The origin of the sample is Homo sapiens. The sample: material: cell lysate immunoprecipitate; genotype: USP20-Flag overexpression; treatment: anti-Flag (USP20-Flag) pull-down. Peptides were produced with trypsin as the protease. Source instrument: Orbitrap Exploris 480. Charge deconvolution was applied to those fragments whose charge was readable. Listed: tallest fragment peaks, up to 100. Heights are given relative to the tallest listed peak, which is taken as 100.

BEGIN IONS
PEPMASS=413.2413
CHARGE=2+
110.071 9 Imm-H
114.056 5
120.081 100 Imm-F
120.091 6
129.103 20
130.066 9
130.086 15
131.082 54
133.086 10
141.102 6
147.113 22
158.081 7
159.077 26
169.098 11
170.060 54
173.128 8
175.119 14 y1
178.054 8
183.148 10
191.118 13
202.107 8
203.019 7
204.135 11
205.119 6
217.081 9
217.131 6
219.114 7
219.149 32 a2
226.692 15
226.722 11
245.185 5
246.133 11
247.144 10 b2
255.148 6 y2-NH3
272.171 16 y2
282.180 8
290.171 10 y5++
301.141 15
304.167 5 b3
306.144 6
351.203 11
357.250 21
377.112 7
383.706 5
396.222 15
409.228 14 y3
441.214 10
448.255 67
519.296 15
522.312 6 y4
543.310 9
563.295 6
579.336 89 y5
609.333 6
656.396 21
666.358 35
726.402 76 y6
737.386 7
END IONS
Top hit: VFGIHPR (confidence 0.99)
Mods: none
Chemical formula: C39H60N12O8
Matched intensity: 38%
Backbone bonds with an ion: 6 of 6
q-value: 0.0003
Termini: one end was not made by the enzyme